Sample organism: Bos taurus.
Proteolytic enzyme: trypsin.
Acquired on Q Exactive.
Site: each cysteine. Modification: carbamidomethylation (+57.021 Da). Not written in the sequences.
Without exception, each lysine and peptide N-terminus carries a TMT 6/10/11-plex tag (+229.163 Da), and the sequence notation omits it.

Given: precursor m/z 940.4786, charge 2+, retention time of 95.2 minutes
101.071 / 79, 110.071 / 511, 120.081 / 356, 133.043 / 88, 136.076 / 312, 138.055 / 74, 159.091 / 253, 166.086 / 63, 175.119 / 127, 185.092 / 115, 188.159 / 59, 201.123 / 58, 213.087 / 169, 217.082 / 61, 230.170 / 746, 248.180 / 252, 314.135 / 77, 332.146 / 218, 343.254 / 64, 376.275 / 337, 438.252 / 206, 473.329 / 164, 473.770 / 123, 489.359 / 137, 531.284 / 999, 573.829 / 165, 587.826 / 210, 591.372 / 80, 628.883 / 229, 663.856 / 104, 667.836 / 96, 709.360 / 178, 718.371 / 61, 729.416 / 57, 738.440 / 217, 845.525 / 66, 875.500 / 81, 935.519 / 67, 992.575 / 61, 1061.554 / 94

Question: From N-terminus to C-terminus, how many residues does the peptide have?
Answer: Number of residues: 14.

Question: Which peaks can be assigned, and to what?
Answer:
- 110.071: immonium H
- 120.081: immonium F
- 133.043: immonium C(cam)
- 185.092: int PD-CO
- 213.087: int PD
- 217.082: y2-H2O
- 230.170: tag ion
- 314.135: y3-H2O
- 332.146: y3
- 343.254: b1
- 531.284: b7^2+
- 587.826: b8^2+
- 591.372: b3
- 667.836: b9^2+
- 709.360: b10-H2O^2+
- 718.371: b10^2+
- 738.440: b4
- 875.500: b5
- 1061.554: b7

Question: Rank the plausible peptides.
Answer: LFTFHADICTLPDT
Probability correct: 99%